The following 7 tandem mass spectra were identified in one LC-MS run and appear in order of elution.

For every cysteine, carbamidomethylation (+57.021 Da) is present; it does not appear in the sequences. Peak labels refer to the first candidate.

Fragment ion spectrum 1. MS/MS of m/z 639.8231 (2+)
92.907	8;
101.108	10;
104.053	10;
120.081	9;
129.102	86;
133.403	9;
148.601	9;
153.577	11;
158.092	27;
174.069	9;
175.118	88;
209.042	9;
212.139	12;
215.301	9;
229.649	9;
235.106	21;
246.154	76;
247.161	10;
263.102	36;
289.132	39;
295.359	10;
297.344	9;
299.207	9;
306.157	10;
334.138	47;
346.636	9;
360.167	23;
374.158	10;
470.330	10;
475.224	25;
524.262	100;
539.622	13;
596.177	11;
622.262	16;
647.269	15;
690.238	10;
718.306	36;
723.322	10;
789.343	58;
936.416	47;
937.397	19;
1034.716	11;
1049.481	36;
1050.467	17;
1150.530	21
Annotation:
  101.108 a1
  120.081 F immonium
  158.092 y1-NH3
  175.118 y1
  212.139 b2-H2O
  246.154 y2
  475.224 y4
  647.269 y6
  718.306 y7
  789.343 y8
  936.416 y9
  1049.481 y10
  1150.530 y11
Candidate: KTLFAAGDNDAR (99%)
Error: -3.7 ppm | Matched intensity: 43% | Backbone bonds with an ion: 9 of 11

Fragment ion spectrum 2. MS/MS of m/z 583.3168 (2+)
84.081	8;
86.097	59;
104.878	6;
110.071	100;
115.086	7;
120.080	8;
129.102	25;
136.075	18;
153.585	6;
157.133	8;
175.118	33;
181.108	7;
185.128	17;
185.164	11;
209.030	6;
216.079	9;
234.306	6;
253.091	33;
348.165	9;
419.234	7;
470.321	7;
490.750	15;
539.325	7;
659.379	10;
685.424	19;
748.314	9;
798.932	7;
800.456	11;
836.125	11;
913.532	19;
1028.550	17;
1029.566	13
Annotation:
  86.097 L/I immonium
  110.071 H immonium
  175.118 y1
  253.091 b2
  348.165 b3-H2O
  685.424 y6
  800.456 y7
  913.532 y8
  1028.550 y9
Candidate: HDLDVIVQAR (90%)
Error: -5.2 ppm | Matched intensity: 57% | Backbone bonds with an ion: 5 of 9

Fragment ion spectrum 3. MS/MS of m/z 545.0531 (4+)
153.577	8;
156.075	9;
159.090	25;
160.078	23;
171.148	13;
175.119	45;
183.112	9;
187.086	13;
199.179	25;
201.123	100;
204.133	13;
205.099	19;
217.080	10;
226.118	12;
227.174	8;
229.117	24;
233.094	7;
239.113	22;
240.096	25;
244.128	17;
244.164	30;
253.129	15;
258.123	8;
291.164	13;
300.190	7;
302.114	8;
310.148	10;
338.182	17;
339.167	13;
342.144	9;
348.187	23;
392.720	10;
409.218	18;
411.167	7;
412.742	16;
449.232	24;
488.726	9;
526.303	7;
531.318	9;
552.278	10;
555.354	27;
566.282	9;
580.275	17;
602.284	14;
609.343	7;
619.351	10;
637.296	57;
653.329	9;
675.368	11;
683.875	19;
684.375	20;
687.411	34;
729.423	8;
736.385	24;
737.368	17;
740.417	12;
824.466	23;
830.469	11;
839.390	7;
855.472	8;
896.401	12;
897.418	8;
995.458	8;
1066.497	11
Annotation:
  175.119 y1
  239.113 b2-H2O
  240.096 b2-NH3
  338.182 b3-H2O
  339.167 b3-NH3
  412.742 y7²⁺
  526.303 y9²⁺
  531.318 y4
  552.278 b5-H2O
  619.351 y11²⁺
  675.368 y12-NH3²⁺
  683.875 y12²⁺
  684.375 y12²⁺ 13C
  687.411 y6
  740.417 y13²⁺
  824.466 y7
Candidate: QQVVDKIESVNLHGVLKDR (90%)
Error: -6.0 ppm | Matched intensity: 27% | Backbone bonds with an ion: 8 of 18
Likely interfering peptide: DLVTHAVCVGMTGSGK (3+, m/z 544.60): y2 204.133, b2 229.117, y3 291.164, y4 348.187, y5 449.232, y6 580.275, y7 637.296, y9 896.401, y10 995.458, y11 1066.497

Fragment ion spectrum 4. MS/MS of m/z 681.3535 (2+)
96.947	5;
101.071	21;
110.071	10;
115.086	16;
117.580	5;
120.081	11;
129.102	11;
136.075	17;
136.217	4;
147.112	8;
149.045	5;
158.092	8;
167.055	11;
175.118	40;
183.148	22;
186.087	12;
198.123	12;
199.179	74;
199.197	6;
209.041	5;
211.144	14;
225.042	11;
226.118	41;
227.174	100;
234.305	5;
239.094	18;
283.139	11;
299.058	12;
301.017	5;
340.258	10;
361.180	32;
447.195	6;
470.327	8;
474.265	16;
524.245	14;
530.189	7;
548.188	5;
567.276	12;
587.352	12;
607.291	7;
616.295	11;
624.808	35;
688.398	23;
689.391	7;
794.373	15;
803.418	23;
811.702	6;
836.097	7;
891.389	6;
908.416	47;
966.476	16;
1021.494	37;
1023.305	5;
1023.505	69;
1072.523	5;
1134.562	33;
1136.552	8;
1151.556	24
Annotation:
  101.071 Q immonium
  136.075 Y immonium
  158.092 y1-NH3
  175.118 y1
  183.148 a2
  211.144 b2
  283.139 internal PQG
  361.180 y3
  474.265 y4
  567.276 y10-H2O²⁺
  587.352 y5
  616.295 y11-NH3²⁺
  624.808 y11²⁺
  688.398 y6
  803.418 y7
  966.476 y8
  1023.505 y9
  1134.562 y10-NH3
  1151.556 y10
Candidate: LPQGYDTIIGER (99%)
Error: -4.6 ppm | Matched intensity: 43% | Backbone bonds with an ion: 10 of 11
Likely interfering peptide: ILIINNGVYGER (2+, m/z 680.88): b2 227.174, b3 340.258, y4 524.245, y7 794.373, y8 908.416, y9 1021.494

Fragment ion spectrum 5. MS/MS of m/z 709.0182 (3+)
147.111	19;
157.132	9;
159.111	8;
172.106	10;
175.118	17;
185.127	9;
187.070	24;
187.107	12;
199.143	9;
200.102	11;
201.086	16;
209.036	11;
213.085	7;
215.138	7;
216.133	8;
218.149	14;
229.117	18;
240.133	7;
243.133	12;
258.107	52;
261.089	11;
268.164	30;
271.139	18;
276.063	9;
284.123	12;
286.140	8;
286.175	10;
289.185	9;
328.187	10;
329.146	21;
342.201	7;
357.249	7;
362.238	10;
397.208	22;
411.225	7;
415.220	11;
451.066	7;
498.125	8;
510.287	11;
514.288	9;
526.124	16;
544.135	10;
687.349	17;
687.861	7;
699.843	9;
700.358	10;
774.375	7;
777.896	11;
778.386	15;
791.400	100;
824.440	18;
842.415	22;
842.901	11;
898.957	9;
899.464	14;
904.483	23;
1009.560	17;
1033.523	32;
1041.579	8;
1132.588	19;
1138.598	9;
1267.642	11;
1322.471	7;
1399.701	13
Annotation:
  147.111 y1
  258.107 b3
  286.140 internal EGV
  329.146 b4
  362.238 y3
  699.843 y12²⁺
  777.896 y14²⁺
  824.440 y7
  842.415 y15²⁺
  898.957 y16²⁺
  899.464 y16²⁺ 13C
  1009.560 y9
  1138.598 y10
  1267.642 y11
Candidate: AGEALEGVMEEGKSFVESKK (99%)
Error: -3.8 ppm | Matched intensity: 25% | Backbone bonds with an ion: 11 of 19

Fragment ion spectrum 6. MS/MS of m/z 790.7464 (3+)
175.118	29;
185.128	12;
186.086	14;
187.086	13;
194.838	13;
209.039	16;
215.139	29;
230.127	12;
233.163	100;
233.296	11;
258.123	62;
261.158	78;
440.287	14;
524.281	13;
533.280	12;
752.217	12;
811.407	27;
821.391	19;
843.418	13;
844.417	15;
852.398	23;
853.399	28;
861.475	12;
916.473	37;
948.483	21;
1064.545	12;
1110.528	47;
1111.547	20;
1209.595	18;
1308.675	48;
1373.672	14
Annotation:
  175.118 y1
  186.086 internal GQ
  215.139 internal IT
  233.163 a2
  261.158 b2
  524.281 internal PLGQQ
  811.407 y15-CH4SO²⁺
  821.391 y7
  843.418 y15²⁺
  916.473 y17-CH4SO²⁺
  948.483 y17²⁺
  1110.528 y10-H2O
  1111.547 y10-NH3
  1308.675 y12-CH4SO
Candidate: LFITPLGQQPFHAVNQVGTM[Oxidation]R (90%)
Error: -5.9 ppm | Matched intensity: 62% | Backbone bonds with an ion: 5 of 20

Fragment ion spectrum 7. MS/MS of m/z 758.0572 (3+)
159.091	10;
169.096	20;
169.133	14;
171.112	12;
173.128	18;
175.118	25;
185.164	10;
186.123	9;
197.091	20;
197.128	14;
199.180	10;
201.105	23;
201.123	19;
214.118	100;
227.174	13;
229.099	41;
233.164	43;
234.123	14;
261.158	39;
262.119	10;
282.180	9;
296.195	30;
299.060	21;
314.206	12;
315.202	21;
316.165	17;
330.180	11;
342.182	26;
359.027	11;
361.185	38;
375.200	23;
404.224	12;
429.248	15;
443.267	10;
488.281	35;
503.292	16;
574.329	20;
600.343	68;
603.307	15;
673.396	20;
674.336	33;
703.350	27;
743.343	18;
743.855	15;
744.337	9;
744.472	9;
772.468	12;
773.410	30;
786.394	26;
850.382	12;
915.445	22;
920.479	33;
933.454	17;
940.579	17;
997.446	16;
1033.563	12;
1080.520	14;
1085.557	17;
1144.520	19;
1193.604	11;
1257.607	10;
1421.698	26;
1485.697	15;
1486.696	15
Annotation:
  186.123 a2
  197.091 b2-NH3
  214.118 b2
  296.195 internal LLS-H2O
  314.206 internal LLS
  342.182 internal IPM
  361.185 b3
  375.200 internal NFL
  488.281 internal NFLL
  703.350 y7
  850.382 y8
  933.454 y9-CH4SO
  997.446 y9
  1080.520 y10-CH4SO
  1144.520 y10
  1193.604 y11-CH4SO
  1257.607 y11
  1421.698 y13-CH4SO
  1485.697 y13
  1486.696 y13 13C
Candidate: VNFLLSIPMLFFM[Oxidation]GAGSHFK (90%)
Error: -3.8 ppm | Matched intensity: 36% | Backbone bonds with an ion: 8 of 19

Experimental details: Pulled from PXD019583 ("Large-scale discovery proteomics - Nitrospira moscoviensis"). Sample organism: Nitrospira moscoviensis. The sample: run type: fraction series; strain: M-1; genome: NZ_CP011801.1; material: cells; medium: NOB mineral salts medium with nitrite; setting: membrane bioreactor, steady state; extract: soluble protein fraction, high pH reversed-phase fractionated; fraction: high pH fraction 8. Protease used: trypsin. Instrument = Q Exactive.